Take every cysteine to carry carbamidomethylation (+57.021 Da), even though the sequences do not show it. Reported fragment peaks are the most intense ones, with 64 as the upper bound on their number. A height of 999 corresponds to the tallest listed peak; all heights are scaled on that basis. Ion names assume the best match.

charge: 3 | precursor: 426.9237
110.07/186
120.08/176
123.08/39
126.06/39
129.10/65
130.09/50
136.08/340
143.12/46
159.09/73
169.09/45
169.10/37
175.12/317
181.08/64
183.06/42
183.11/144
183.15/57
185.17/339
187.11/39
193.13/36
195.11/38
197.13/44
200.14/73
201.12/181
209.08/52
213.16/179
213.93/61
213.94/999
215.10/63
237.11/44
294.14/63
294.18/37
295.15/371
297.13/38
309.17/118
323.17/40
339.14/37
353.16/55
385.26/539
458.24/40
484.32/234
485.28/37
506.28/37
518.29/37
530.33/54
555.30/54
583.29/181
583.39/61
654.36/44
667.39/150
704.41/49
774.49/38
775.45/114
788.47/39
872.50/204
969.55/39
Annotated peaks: [(385.26, "y3"), (136.08, "Y immonium"), (185.17, "a2"), (175.12, "y1"), (484.32, "y4"), (872.50, "y8"), (583.29, "internal PPPAGY"), (213.16, "b2"), (775.45, "y7"), (704.41, "y6"), (323.17, "internal PPAG"), (969.55, "y9"), (485.28, "y9^2"), (193.13, "y3^2")]
What it could be:
1. VLPPPAGYVPIR (0.99)
Modifications: none | Mass error: -0.3 ppm | Explained intensity: 40% | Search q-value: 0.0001 | Measured neutral mass: 1277.749 Da

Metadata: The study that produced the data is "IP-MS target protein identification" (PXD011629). Sample details: material: SDS-PAGE gel band of immunoprecipitate; treatment: immunoprecipitation with monoclonal antibody; extract: antibody pull-down, in-gel digest. enzyme=trypsin. Spectra were acquired by HCD fragmentation.